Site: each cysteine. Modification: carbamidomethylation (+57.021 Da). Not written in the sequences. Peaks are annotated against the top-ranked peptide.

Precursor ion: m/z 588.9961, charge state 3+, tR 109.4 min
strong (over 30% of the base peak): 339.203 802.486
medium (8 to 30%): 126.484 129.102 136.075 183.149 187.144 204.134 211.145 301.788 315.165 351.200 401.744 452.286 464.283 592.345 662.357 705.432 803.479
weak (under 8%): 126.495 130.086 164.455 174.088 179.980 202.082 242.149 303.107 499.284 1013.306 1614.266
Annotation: 204.134: y2, 351.200: y3, 464.283: y4, 592.345: y5, 705.432: y6, 802.486: y7, 401.744: y7++, 202.082: b2, 315.165: b3, 499.284: b5, 662.357: b6, 129.102: y1-H2O, 130.086: y1-NH3, 174.088: a2, 183.149: internal-LP-CO, 211.145: internal-LP, 242.149: internal-LQ, 339.203: internal-PLQ, 452.286: internal-LPLQ, 136.075: immonium Y
Leading candidate: NSLLAYMGLPLQIFGK
Probability correct: 0.99
Next best: none in contention
Formula: C83H133N19O21S | Monoisotopic mass: 1763.9644 Da | Mass error: +1.2 ppm | Explained intensity: 82% | Cleavages seen: 10 of 15 | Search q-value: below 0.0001 | Protein match: UDENN domain-containing protein (SMACR_09128, A0A8S8ZGG5) | Protein positions: 265-280 | Organism: Sordaria macrospora | Residues the ladder does not order: N1-S2, L4-A5, M7-L9, G15-K16

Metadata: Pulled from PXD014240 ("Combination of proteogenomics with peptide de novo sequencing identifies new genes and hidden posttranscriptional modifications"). The sample derives from Sordaria macrospora. Recorded for this sample: strain: R19027 (wild type); genotype: wild type; genome: PRJNA391581; material: mycelium; time: 7 days; medium: BMM liquid medium; method: trypsin digestion, pH 8. The digest was prepared with trypsin.